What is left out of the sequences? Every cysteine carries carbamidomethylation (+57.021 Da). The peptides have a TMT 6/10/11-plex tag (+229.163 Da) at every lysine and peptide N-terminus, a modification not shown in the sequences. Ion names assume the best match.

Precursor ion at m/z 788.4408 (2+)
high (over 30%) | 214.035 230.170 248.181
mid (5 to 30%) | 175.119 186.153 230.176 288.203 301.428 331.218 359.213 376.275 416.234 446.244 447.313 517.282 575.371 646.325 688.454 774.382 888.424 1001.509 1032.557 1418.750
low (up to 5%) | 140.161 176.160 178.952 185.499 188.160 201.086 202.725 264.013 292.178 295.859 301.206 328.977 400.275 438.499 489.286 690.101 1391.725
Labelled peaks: 376.28: y1 +K | 447.31: y2 +A | 575.37: y3 +Q | 688.45: y4 +L | 359.21: b1 +E | 446.24: b2 +S | 517.28: b3 +A | 646.33: b4 +E | 774.38: b5 +Q | 888.42: b6 +N | 1001.51: b7 +L | 331.22: a1 | 489.29: a3 | 230.17: cleaved tag
Putative peptide: ESAEQNLQAK
Assignment confidence: secure, 99%
Could also be: none
PTMs: only the fixed ones
Calculated mass: 1574.8670 Da
Matched intensity: 51%
From protein: Tektin-2 (Tekt2, Q922G7)
Position in protein: 97-106
Species: Mus musculus
Observed mass: 1574.867 Da

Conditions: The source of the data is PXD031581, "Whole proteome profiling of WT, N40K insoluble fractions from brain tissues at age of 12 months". The biological source of the sample is Mus musculus. Sample details: run type: fraction series; material: hippocampus; time: 12 months of age; extract: RIPA-insoluble fraction (8 M urea, 2% SDS); tmt mix: wild type and N40K transgenic; fraction: 25. For digestion, trypsin was used. Instrument: Q Exactive HF, HCD.